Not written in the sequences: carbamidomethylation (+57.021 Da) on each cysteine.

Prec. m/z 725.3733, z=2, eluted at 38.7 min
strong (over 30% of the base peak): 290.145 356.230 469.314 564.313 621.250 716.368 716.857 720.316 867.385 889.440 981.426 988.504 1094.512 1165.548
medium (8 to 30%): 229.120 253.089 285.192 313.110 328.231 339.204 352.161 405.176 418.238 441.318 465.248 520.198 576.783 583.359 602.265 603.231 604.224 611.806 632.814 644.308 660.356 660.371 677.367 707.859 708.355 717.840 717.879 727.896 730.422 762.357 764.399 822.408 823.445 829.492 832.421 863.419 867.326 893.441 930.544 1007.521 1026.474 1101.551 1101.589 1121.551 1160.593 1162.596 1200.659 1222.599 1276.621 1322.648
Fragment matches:
mz,ion
290.145,y2+
405.176,y3+
520.198,y4+
621.250,y5+
720.316,y6+
867.385,y7+
981.426,y8+
1094.512,y9+
1165.548,y10+
632.814,y11++
285.192,b3+
356.230,b4+
469.314,b5+
583.359,b6+
730.422,b7+
829.492,b8+
930.544,b9+
1160.593,b11+
603.231,y5-H2O+
604.224,y5-NH3+
339.204,b4-NH3+
441.318,a5+
716.368,p-H2O++
716.857,p-NH3++
Rank 1: KGVAINFVTDDDR
Match confidence: confident
Modified residues: none; Elemental formula: C62H100N18O22; Matched intensity: 57%; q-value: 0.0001; Neutral mass: 1448.732 Da; Residues the ladder does not order: K1-G2, D12-R13

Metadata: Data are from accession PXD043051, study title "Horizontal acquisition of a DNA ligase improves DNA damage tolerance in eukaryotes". The sample is from Adineta vaga. Experimental condition: material: whole animal soluble protein extract. The enzyme used for digestion was trypsin. Spectrometer: timsTOF Pro.